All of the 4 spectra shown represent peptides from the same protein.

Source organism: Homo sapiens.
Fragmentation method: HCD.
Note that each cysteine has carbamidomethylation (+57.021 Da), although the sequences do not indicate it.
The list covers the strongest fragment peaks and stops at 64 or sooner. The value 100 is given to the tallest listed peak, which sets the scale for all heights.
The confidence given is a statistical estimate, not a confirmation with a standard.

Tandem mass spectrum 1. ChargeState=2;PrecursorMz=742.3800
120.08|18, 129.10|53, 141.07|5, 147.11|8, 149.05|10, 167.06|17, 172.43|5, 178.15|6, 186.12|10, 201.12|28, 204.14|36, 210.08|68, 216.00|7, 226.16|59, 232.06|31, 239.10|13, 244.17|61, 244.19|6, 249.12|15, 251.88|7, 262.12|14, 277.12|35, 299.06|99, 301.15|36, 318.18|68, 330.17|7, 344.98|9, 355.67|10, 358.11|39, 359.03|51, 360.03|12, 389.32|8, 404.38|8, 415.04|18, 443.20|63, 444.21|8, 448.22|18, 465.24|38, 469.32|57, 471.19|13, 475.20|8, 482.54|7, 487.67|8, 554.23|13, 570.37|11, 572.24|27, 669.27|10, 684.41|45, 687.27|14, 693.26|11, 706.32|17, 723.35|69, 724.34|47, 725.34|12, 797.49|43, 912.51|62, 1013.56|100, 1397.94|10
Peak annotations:
y1 +K: 147.11
y2 +P: 244.17
y4 +PK: 469.32
y5 +T: 570.37
y6 +N: 684.41
y7 +I: 797.49
y8 +D: 912.51
y9 +T: 1013.56
b3 +[-17.0265]-QMD: 358.11
b4 +I: 471.19
b5 +T: 572.24
b6 +D: 687.27
y1-H2O: 129.10
y2-H2O: 226.16
b5-H2O: 554.23
b6-H2O: 669.27
a4: 443.20
int DIT: 330.17
int TDIN: 444.21
Peptide call: [-17.0265]-QMDITDINTPKPK
Confidence: 99%
Lower-ranked matches: n/a

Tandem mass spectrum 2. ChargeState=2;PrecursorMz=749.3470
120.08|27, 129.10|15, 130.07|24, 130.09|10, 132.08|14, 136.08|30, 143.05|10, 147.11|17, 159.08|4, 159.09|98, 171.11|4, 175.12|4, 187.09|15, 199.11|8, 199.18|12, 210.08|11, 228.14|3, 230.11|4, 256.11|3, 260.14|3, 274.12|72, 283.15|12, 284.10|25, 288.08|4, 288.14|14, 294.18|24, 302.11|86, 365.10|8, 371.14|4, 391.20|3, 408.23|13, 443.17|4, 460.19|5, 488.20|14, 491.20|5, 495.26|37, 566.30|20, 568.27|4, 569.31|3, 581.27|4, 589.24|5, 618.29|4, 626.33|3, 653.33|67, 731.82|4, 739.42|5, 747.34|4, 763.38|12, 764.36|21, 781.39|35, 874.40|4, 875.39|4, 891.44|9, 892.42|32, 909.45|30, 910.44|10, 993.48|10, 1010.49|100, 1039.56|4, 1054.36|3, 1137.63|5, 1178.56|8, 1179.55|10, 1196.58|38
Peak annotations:
y1 +K: 147.11
y2 +F: 294.18
y3 +N: 408.23
y4 +S: 495.26
y5 +A: 566.30
y6 +S: 653.33
y7 +Q: 781.39
y7++: 391.20
y8 +Q: 909.45
y9 +T: 1010.49
y10 +W: 1196.58
b2 +DW: 302.11
b3 +W: 488.20
b4 +T: 589.24
y1-H2O: 129.10
y1-NH3: 130.09
y7-H2O: 763.38
y7-NH3: 764.36
y8-H2O: 891.44
y8-NH3: 892.42
y10-H2O: 1178.56
y10-NH3: 1179.55
b2-H2O: 284.10
a2: 274.12
int SA: 159.08
int TQ: 230.11
int WT-CO: 260.14
int WT: 288.14
immonium F: 120.08
immonium W: 159.09
Peptide call: DWWTQQSASNFK
Confidence: 99%
Lower-ranked matches: n/a

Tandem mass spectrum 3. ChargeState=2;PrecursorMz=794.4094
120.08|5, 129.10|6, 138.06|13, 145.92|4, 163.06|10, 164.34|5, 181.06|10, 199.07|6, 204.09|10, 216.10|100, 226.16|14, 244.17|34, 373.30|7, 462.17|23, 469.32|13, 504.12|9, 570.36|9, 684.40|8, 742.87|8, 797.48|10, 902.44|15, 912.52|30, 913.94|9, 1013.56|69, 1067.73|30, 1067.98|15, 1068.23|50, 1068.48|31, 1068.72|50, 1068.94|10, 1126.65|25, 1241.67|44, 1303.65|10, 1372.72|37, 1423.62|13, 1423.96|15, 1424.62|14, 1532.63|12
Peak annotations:
y2 +PK: 244.17
y4 +PK: 469.32
y5 +T: 570.36
y6 +N: 684.40
y7 +I: 797.48
y8 +D: 912.52
y9 +T: 1013.56
y10 +I: 1126.65
y11 +D: 1241.67
y12 +M: 1372.72
b2 +SQ: 216.10
b4 +MD: 462.17
y1-H2O: 129.10
y2-H2O: 226.16
b2-NH3: 199.07
Peptide call: SQMDITDINTPKPK
Confidence: 99%
Lower-ranked matches: n/a

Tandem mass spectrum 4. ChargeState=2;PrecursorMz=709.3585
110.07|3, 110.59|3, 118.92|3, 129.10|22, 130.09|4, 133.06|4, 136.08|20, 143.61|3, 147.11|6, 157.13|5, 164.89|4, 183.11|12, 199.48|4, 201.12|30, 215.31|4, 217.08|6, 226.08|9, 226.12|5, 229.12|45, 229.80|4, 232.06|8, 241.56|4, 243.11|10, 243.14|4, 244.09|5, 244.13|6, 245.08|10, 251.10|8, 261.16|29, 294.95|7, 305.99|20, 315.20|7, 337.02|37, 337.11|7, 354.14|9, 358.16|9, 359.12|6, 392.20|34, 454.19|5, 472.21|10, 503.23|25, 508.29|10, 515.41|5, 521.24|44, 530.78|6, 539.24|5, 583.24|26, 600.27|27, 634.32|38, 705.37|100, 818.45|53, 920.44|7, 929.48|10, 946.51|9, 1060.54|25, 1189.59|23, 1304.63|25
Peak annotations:
y1 +K: 147.11
y2 +N: 261.16
y3 +M: 392.20
y4 +E: 521.24
y5 +L: 634.32
y6 +A: 705.37
y7 +L: 818.45
y8 +Q: 946.51
y9 +N: 1060.54
y9++: 530.78
y10 +E: 1189.59
y11 +D: 1304.63
b2 +ID: 229.12
b3 +E: 358.16
b4 +N: 472.21
b5 +Q: 600.27
y1-H2O: 129.10
y1-NH3: 130.09
y2-H2O: 243.14
y2-NH3: 244.13
y4-H2O: 503.23
y8-NH3: 929.48
b4-H2O: 454.19
b5-NH3: 583.24
a2: 201.12
int DE-CO: 217.08
int EN-H2O: 226.08
int NQ: 243.11
int EN: 244.09
int DE: 245.08
int DEN: 359.12
Peptide call: IDENQLALEMNK
Confidence: 99%
Lower-ranked matches: n/a

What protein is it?
Neprilysin (MME, P08473).

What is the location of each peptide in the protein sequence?
SQMDITDINTPKPK (6-19), QMDITDINTPKPK (7-19), IDENQLALEMNK (264-275), DWWTQQSASNFK (605-616).

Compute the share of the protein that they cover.
The peptides include 38 of the 750 residues of the protein (5%).